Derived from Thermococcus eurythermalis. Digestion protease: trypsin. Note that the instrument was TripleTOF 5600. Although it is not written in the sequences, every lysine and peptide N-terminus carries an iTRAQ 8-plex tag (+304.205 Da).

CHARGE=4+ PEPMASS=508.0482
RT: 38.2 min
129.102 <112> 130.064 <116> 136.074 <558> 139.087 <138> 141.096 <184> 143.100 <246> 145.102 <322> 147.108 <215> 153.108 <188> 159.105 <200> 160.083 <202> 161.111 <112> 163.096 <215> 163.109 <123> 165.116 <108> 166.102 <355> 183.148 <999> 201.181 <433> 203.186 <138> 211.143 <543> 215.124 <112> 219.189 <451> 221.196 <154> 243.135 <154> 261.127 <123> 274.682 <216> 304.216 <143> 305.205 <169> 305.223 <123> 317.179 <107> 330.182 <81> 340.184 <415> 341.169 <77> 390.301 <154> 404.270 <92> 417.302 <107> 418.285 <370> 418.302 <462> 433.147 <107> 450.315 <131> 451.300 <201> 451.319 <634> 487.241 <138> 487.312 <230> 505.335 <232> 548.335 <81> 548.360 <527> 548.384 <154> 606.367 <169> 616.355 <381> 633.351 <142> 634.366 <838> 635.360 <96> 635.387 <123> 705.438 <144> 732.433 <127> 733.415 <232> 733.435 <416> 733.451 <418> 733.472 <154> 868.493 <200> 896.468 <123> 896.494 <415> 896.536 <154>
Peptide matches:
1) ISEVYPIEFVPK (prob. 0.99)
PTMs: only the fixed ones
Calculated mass: 2028.1757 Da
Bonds covered: 7 of 11
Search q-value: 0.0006
Source protein: DNA helicase (TEU_02295, A0A097QS20)
Residues: 516-527
Protein's organism: Thermococcus eurythermalis
Observed mass: 2028.164 Da
Order taken from the database: P6-V10
Explained peaks: immonium Y 136.074; int PIE 340.184; a1+ 390.301; b1+ 418.302; y1+ 451.319; b2-H2O+ 487.312; b2+ 505.335; y2+ 548.360; a3+ 606.367; b3-H2O+ 616.355; b3+ 634.366; a4+ 705.438; b4+ 733.435; b5+ 896.494